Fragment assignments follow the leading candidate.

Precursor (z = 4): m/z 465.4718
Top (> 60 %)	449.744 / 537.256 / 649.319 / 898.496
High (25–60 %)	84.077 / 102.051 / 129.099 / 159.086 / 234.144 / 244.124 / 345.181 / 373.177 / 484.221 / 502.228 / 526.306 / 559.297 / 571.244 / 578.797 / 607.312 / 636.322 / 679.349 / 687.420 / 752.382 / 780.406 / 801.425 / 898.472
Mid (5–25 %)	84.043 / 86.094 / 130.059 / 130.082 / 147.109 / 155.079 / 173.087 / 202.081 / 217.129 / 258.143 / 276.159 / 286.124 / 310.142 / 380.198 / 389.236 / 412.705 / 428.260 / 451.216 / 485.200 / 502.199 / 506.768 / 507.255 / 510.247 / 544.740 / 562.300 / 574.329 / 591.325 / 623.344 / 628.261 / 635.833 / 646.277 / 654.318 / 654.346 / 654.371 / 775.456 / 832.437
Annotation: y2 = 276.16, y3 = 389.24, y4 = 526.31, y5 = 654.35, y6 = 801.43, y7 = 898.47, y7++ = 449.74, y8++ = 506.77, y10++ = 578.80, y11++ = 607.31, b3 = 373.18, b4 = 502.23, b6 = 646.28, y2-H2O = 258.14, b4-NH3 = 485.20, b5-H2O = 571.24, b5-H2O++ = 286.12, b6-H2O = 628.26, a3 = 345.18, internal-HLE = 380.20, internal-PFQH = 510.25, internal-PFQHLE = 752.38, imm(L/I) = 86.09
Sequences that fit:
* KDEESGGGSNPFQHLEK: 99%
PTMs: none; Chemical formula: C78H119N23O30; Explained intensity: 39%; Backbone bonds with an ion: 11 of 16; From protein: Coatomer subunit gamma-1 (COPG1, Q9Y678); Protein positions: 8-24; Neutral mass: 1857.858 Da

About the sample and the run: Sample: Homo sapiens. Proteins were cut into peptides with trypsin. Spectrometer: TripleTOF 5600.